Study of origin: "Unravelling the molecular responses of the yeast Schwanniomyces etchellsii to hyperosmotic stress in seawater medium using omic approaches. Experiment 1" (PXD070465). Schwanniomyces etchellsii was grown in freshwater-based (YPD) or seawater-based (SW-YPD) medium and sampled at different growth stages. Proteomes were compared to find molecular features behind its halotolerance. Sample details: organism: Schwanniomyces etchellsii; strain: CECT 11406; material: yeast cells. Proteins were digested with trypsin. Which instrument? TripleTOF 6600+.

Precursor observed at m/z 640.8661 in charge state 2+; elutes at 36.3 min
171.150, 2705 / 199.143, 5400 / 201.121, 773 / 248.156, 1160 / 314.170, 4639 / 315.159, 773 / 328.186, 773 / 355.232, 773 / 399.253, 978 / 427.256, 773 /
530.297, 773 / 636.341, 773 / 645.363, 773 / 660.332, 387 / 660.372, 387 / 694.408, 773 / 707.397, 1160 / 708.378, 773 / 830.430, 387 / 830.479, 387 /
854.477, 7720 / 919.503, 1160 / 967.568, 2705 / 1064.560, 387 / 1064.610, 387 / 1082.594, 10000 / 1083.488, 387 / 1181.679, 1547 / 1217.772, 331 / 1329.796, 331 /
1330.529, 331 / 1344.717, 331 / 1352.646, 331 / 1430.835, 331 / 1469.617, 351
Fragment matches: a2 171.150 | b2 199.143 | y2 248.156 | b3 314.170 | VDI internal 328.186 | b4 427.256 | b6 645.363 | y6 707.397 | y7 854.477 | y8 967.568 | y9-H2O 1064.560 | y9 1082.594 | y10 1181.679
Shortlist:
- VVDIFAQIFTK (prob. 99%)
Chemical formula: C62H97N13O16
Theoretical neutral mass: 1279.7176 Da
Precursor mass error: +0.0 ppm
Backbone bonds with an ion: 7 of 10
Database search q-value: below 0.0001
Neutral mass: 1279.718 Da